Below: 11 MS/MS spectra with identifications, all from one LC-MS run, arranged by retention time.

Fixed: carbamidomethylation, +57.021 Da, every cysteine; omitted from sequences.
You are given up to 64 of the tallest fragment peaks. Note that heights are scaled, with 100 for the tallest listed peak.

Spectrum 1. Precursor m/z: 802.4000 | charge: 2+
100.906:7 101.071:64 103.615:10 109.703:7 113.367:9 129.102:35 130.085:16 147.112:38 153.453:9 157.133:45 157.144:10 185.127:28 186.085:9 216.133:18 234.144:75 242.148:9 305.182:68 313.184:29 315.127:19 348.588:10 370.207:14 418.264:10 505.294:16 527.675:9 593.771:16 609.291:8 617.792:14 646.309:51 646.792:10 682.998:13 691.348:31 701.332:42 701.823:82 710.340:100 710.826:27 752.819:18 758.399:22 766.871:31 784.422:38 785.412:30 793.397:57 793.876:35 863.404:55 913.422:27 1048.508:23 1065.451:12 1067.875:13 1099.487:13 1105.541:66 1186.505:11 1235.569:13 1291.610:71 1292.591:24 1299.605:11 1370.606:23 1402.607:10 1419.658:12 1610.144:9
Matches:
#1 ALQGEGGKGDGESLASK: firm, 99%
Monoisotopic mass: 1602.7849 Da; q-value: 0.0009; Measured neutral mass: 1602.785 Da; Peptide ends: one end was not made by the enzyme
Identified fragments: y1+ = 147.112; y2+ = 234.144; y3+ = 305.182; y4+ = 418.264; y5+ = 505.294; y7+ = 691.348; y9+ = 863.404; y11+ = 1048.508; y12+ = 1105.541; y13++ = 617.792; y14+ = 1291.610; y14++ = 646.309; y15+ = 1419.658; y15++ = 710.340; y16++ = 766.871; b2+ = 185.127; b3+ = 313.184; b4+ = 370.207; b10+ = 913.422; b12+ = 1099.487; b13+ = 1186.505; b13++ = 593.771; b14+ = 1299.605; y1-H2O+ = 129.102; y1-NH3+ = 130.085; y2-H2O+ = 216.133; y13-NH3++ = 609.291; y15-NH3+ = 1402.607; y15-H2O++ = 701.332; y15-NH3++ = 701.823; a2+ = 157.133; p-H2O++ = 793.397; p-NH3++ = 793.876; internal QG = 186.085; internal LQ = 242.148; internal QGE = 315.127; imm. Q = 101.071

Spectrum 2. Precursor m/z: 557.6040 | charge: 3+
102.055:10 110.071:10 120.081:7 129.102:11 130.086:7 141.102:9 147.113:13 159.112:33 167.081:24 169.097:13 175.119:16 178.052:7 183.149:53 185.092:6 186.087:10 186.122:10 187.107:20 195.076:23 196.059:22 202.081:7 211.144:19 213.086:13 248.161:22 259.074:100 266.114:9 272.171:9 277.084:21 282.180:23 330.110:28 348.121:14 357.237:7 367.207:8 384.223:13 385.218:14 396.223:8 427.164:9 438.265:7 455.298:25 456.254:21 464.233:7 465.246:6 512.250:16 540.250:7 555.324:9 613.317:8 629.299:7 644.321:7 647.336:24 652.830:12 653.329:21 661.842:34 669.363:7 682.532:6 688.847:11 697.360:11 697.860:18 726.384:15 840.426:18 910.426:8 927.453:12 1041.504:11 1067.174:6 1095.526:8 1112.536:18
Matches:
#1 EM[Oxidation]APIANSNGNVAHTK at M+1: firm, 99%
Monoisotopic mass: 1668.7890 Da; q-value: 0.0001; Measured neutral mass: 1669.790 Da (M+1 peak)
Identified fragments: y1+ = 147.113; y2+ = 248.161; y3+ = 385.218; y4+ = 456.254; y5+ = 555.324; y6+ = 669.363; y7+ = 726.384; y8+ = 840.426; y9+ = 927.453; y9++ = 464.233; y10+ = 1041.504; y11+ = 1112.536; y12++ = 613.317; y13++ = 661.842; y14++ = 697.360; b2+ = 277.084; b3+ = 348.121; b6+ = 629.299; y1-H2O+ = 129.102; y1-NH3+ = 130.086; y3-H2O+ = 367.207; y9-NH3+ = 910.426; y10-H2O++ = 512.250; y11-NH3+ = 1095.526; y13-H2O++ = 652.830; y13-NH3++ = 653.329; y14-NH3++ = 688.847; b2-CH4SO+ = 213.086; b2-H2O+ = 259.074; b3-H2O+ = 330.110; b4-H2O+ = 427.164; b5-H2O+ = 540.250; a1+ = 102.055; internal AP-CO = 141.102; internal AP = 169.097; internal PI-CO = 183.149; internal AN = 186.087; internal NS = 202.081; internal PI = 211.144; internal API = 282.180; internal PIAN = 396.223; imm. H = 110.071; y14++ isotope = 697.860

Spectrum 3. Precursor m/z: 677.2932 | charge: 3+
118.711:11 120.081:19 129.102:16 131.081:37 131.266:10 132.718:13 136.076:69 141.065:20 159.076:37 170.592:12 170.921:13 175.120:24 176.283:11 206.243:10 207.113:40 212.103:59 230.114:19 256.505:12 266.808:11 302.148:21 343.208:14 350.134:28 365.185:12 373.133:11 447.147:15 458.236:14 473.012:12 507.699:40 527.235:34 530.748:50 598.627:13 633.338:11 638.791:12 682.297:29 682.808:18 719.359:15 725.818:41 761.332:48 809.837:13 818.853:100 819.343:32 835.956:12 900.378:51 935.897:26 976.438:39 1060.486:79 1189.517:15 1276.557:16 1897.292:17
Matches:
#1 ASAYDASSSEPEDKEASER at M+1: firm, 99%
Monoisotopic mass: 2027.8556 Da; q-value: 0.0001; Measured neutral mass: 2028.858 Da (M+1 peak)
Identified fragments: y1+ = 175.120; y6+ = 719.359; y9+ = 1060.486; y9++ = 530.748; y10+ = 1189.517; y11+ = 1276.557; y11++ = 638.791; y12++ = 682.297; y13++ = 725.818; y14++ = 761.332; y15++ = 818.853; y16++ = 900.378; y17++ = 935.897; b2+ = 159.076; b3+ = 230.114; y15-H2O++ = 809.837; b2-H2O+ = 141.065; b3-H2O+ = 212.103; a2+ = 131.081; internal AYD = 350.134; imm. Y = 136.076

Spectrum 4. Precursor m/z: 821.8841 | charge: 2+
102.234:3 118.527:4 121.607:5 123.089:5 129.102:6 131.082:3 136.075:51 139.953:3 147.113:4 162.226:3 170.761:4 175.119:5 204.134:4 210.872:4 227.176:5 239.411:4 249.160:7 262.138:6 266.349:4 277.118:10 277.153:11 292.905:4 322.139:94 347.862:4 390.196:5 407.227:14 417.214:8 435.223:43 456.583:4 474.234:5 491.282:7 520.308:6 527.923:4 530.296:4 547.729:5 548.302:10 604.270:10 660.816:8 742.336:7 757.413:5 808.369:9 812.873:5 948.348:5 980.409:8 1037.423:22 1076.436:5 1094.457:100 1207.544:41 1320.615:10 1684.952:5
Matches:
#1 SAYLLGGGDSDDTKDK at M+1: firm, 99%
Monoisotopic mass: 1640.7530 Da; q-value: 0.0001; Measured neutral mass: 1641.754 Da (M+1 peak)
Identified fragments: y1+ = 147.113; y2+ = 262.138; y4+ = 491.282; y7+ = 808.369; y9+ = 980.409; y10+ = 1037.423; y11+ = 1094.457; y11++ = 547.729; y12+ = 1207.544; y12++ = 604.270; y13+ = 1320.615; y13++ = 660.816; y14++ = 742.336; b3+ = 322.139; b4+ = 435.223; b5+ = 548.302; y1-H2O+ = 129.102; y11-H2O+ = 1076.436; b4-H2O+ = 417.214; b5-H2O+ = 530.296; a2+ = 131.082; a4+ = 407.227; a5+ = 520.308; p-NH3++ = 812.873; internal LL = 227.176; internal YL-CO = 249.160; internal YL = 277.153; imm. Y = 136.075

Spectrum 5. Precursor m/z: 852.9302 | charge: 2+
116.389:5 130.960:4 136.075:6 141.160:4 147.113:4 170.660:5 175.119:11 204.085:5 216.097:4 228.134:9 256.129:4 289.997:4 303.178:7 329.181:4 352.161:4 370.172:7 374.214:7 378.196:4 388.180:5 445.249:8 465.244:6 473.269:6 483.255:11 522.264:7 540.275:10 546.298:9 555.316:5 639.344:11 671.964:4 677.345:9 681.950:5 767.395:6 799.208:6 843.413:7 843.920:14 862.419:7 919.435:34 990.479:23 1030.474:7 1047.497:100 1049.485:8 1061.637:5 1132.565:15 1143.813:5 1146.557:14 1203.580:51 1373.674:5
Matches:
#1 ATTGGLGVGAGGQMTAAQR at M+1: firm, 99%
Monoisotopic mass: 1702.8421 Da; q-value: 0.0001; Measured neutral mass: 1703.846 Da (M+1 peak)
Identified fragments: y1+ = 175.119; y2+ = 303.178; y3+ = 374.214; y4+ = 445.249; y5+ = 546.298; y6+ = 677.345; y8+ = 862.419; y9+ = 919.435; y10+ = 990.479; y11+ = 1047.497; y12+ = 1146.557; y13+ = 1203.580; y15+ = 1373.674; b5+ = 388.180; y11-NH3+ = 1030.474; b3-H2O+ = 256.129; b5-H2O+ = 370.172; b6-H2O+ = 483.255; b7-H2O+ = 540.275; b8-H2O+ = 639.344; b10-H2O+ = 767.395; p-H2O++ = 843.413; p-NH3++ = 843.920; internal TGG = 216.097; internal GGL = 228.134; internal TGGL = 329.181

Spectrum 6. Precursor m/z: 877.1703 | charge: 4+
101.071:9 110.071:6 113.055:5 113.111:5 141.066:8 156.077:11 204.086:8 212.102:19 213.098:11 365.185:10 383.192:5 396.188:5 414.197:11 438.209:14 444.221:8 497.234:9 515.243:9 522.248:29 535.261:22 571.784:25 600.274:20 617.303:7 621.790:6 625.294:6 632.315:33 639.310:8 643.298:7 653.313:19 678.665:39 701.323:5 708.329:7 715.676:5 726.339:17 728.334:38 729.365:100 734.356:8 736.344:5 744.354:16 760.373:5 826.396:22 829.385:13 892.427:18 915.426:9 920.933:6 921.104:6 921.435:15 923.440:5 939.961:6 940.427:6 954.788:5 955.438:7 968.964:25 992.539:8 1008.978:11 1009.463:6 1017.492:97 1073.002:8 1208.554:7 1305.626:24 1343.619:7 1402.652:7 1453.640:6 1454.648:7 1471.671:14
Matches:
#1 GTAPSTQTPGGPYQQPPSTPSPGGHQVYPPPPQGH at M+1: firm, 99%
Monoisotopic mass: 3503.6494 Da; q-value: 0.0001; Measured neutral mass: 3504.652 Da (M+1 peak)
Identified fragments: y1+ = 156.077; y2+ = 213.098; y4+ = 438.209; y5+ = 535.261; y6+ = 632.315; y7+ = 729.365; y7++ = 365.185; y8+ = 892.427; y14++ = 734.356; y16++ = 826.396; y19++ = 968.964; y20++ = 1017.492; y20+++ = 678.665; y27+++ = 921.104; y28+++ = 954.788; b5+ = 414.197; b6+ = 515.243; b7+ = 643.298; b8+ = 744.354; b11+ = 955.438; b14+ = 1343.619; b15+ = 1471.671; y20-NH3++ = 1008.978; y21-NH3++ = 1073.002; b2-H2O+ = 141.066; b3-H2O+ = 212.102; b5-H2O+ = 396.188; b6-H2O+ = 497.234; b7-H2O+ = 625.294; b8-H2O+ = 726.339; b15-NH3+ = 1454.648; internal PPST = 383.192; internal PGGPYQ = 600.274; imm. Q = 101.071; imm. H = 110.071; y27+++ isotope = 921.435

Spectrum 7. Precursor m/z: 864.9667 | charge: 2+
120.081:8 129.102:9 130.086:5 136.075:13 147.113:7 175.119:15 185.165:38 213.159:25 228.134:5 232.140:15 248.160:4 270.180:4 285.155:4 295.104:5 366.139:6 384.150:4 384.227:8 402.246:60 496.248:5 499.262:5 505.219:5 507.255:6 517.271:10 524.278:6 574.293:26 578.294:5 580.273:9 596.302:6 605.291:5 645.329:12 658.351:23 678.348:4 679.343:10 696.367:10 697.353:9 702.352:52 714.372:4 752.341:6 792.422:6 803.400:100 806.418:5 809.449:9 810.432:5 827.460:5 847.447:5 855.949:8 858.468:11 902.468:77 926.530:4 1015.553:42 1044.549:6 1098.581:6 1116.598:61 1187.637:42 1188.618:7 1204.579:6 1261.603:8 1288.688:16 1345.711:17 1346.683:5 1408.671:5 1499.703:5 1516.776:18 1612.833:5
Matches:
#1 VLGNGTATLVTGAGN[Deamidated]GIGR: firm, 99%
Monoisotopic mass: 1727.9166 Da; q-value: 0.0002; Measured neutral mass: 1727.919 Da
Identified fragments: y1+ = 175.119; y2+ = 232.140; y4+ = 402.246; y5+ = 517.271; y6+ = 574.293; y7+ = 645.329; y8+ = 702.352; y9+ = 803.400; y10+ = 902.468; y11+ = 1015.553; y12+ = 1116.598; y13+ = 1187.637; y14+ = 1288.688; y15+ = 1345.711; y17+ = 1516.776; b2+ = 213.159; b3+ = 270.180; b4+ = 384.227; b8+ = 714.372; b9+ = 827.460; b10+ = 926.530; y12-H2O+ = 1098.581; y18-NH3+ = 1612.833; y18-H2O++ = 806.418; b6-H2O+ = 524.278; b7-NH3+ = 596.302; b8-H2O+ = 696.367; b8-NH3+ = 697.353; b9-H2O+ = 809.449; b9-NH3+ = 810.432; a2+ = 185.165; internal GIG = 228.134; internal LGN = 285.155

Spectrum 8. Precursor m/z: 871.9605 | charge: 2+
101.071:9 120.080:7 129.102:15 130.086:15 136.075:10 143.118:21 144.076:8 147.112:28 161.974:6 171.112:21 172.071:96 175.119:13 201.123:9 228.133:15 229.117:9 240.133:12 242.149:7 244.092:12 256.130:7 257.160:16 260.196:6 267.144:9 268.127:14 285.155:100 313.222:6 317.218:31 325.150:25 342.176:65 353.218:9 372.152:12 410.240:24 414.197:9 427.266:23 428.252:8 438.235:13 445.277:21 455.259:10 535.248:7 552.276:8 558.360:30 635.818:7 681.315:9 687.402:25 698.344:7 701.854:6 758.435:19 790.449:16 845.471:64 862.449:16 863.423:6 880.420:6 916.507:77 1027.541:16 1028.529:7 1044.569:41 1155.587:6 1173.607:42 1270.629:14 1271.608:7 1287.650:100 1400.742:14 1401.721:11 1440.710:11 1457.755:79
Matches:
#1 NGIGINEQASAELQGIK at M+1: firm, 99%
Monoisotopic mass: 1740.9006 Da; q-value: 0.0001; Measured neutral mass: 1741.906 Da (M+1 peak)
Identified fragments: y1+ = 147.112; y2+ = 260.196; y3+ = 317.218; y4+ = 445.277; y5+ = 558.360; y6+ = 687.402; y7+ = 758.435; y8+ = 845.471; y9+ = 916.507; y10+ = 1044.569; y11+ = 1173.607; y12+ = 1287.650; y13+ = 1400.742; y14+ = 1457.755; b2+ = 172.071; b3+ = 285.155; b4+ = 342.176; b5+ = 455.259; b7+ = 698.344; y1-H2O+ = 129.102; y1-NH3+ = 130.086; y4-H2O+ = 427.266; y4-NH3+ = 428.252; y10-NH3+ = 1027.541; y11-H2O+ = 1155.587; y12-NH3+ = 1270.629; y12-NH3++ = 635.818; b3-H2O+ = 267.144; b3-NH3+ = 268.127; b4-NH3+ = 325.150; b5-NH3+ = 438.235; b6-NH3+ = 552.276; b7-NH3+ = 681.315; b9-NH3+ = 880.420; a2+ = 144.076; a3+ = 257.160; p-H2O++ = 862.449; internal GI-CO = 143.118; internal GI = 171.112; internal IN = 228.133; internal LQ = 242.149; internal NE = 244.092; internal NEQ = 372.152; internal GINE = 414.197; imm. Q = 101.071

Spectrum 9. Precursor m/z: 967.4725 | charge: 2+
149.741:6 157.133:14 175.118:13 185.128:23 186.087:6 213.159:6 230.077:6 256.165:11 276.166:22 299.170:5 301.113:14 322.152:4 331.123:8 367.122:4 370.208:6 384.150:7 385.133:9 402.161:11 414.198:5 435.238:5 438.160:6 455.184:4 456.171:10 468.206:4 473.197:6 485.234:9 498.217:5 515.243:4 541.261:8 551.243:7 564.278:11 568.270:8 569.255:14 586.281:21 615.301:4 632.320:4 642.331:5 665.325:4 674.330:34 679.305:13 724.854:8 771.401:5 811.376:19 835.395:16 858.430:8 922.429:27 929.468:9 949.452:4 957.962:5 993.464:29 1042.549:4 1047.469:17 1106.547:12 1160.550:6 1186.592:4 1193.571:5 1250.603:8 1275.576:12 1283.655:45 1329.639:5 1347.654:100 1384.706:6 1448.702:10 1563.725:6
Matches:
#1 ALANDTPGSLASGVDELM[Oxidation]R at M+1: firm, 99%
Monoisotopic mass: 1931.9259 Da; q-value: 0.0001; Measured neutral mass: 1932.930 Da (M+1 peak)
Identified fragments: y1+ = 175.118; y2+ = 322.152; y3+ = 435.238; y4+ = 564.278; y5+ = 679.305; y7+ = 835.395; y8+ = 922.429; y9+ = 993.464; y10+ = 1106.547; y11+ = 1193.571; y12+ = 1250.603; y13+ = 1347.654; y13++ = 674.330; y14+ = 1448.702; y14++ = 724.854; y15+ = 1563.725; b2+ = 185.128; b3+ = 256.165; b4+ = 370.208; b5+ = 485.234; b6+ = 586.281; y7-CH4SO+ = 771.401; y8-CH4SO+ = 858.430; y9-CH4SO+ = 929.468; y10-CH4SO+ = 1042.549; y13-CH4SO+ = 1283.655; y13-H2O+ = 1329.639; y13-CH4SO++ = 642.331; y14-CH4SO+ = 1384.706; b5-NH3+ = 468.206; b6-H2O+ = 568.270; b6-NH3+ = 569.255; b7-H2O+ = 665.325; a2+ = 157.133; p-H2O++ = 957.962; internal AN = 186.087; internal ND = 230.077; internal LAN = 299.170; internal AND = 301.113; internal NDT = 331.123; internal ANDT = 402.161; internal LAND = 414.198

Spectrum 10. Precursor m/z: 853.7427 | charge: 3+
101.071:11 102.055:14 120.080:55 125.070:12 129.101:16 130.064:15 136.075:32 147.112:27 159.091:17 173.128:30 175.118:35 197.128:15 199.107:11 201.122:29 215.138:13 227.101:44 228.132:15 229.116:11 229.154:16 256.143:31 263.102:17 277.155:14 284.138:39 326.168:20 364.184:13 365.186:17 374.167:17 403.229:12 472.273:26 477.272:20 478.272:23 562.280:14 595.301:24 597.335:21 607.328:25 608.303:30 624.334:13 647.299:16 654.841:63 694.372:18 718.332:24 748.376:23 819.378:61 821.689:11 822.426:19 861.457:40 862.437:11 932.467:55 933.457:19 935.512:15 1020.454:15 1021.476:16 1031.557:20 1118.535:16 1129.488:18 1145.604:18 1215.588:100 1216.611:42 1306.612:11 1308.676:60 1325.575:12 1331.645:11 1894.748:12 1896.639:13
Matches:
#1 SLGDDMQGPVELTPWLTAEDLDR at M+1: good, 90%
Monoisotopic mass: 2557.2006 Da; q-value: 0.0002; Measured neutral mass: 2558.206 Da (M+1 peak)
Identified fragments: y1+ = 175.118; y3+ = 403.229; y5+ = 647.299; y6+ = 718.332; y7+ = 819.378; y8+ = 932.467; y9+ = 1118.535; y10+ = 1215.588; y10++ = 608.303; b2+ = 201.122; b11+ = 1129.488; a2+ = 173.128; internal PVE = 326.168; imm. Q = 101.071; imm. E = 102.055; imm. W = 159.091

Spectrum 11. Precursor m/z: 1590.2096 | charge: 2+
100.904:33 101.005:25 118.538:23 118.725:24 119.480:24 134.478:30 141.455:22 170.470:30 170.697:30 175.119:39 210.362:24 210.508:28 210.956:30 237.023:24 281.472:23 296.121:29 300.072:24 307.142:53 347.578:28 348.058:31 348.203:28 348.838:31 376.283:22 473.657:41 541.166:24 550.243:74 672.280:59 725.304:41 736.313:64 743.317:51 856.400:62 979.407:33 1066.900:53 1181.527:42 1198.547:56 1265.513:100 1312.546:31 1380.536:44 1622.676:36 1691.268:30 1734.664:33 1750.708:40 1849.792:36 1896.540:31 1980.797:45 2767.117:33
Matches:
#1 DPTEQTALDNLMVQELDGTQNEWGWCK at M+1: good, 90%
Monoisotopic mass: 3177.4019 Da; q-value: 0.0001; Measured neutral mass: 3178.405 Da (M+1 peak)
Identified fragments: y2+ = 307.142; y4+ = 550.243; y5+ = 736.313; y7+ = 979.407; y10+ = 1265.513; y11+ = 1380.536; y13+ = 1622.676; y14+ = 1750.708; y15+ = 1849.792; b6+ = 672.280; b7+ = 743.317; b8+ = 856.400; b11+ = 1198.547; b3-H2O+ = 296.121; b7-H2O+ = 725.304; b11-NH3+ = 1181.527; b12-NH3+ = 1312.546

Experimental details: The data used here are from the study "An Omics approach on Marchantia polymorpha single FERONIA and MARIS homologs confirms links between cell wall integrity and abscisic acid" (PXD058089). Organism(s): Marchantia polymorpha. The sample: run type: fraction series; material: thallus with rhizoids; pooled conditions: Tak-1, Tak-2, Mpfer-1, Mpmri-1; extract: strong cation exchange fractionation; fraction: SCX fraction 5. Enzyme: trypsin. The mass spectrometer used was Q Exactive Plus, with HCD as the fragmentation method.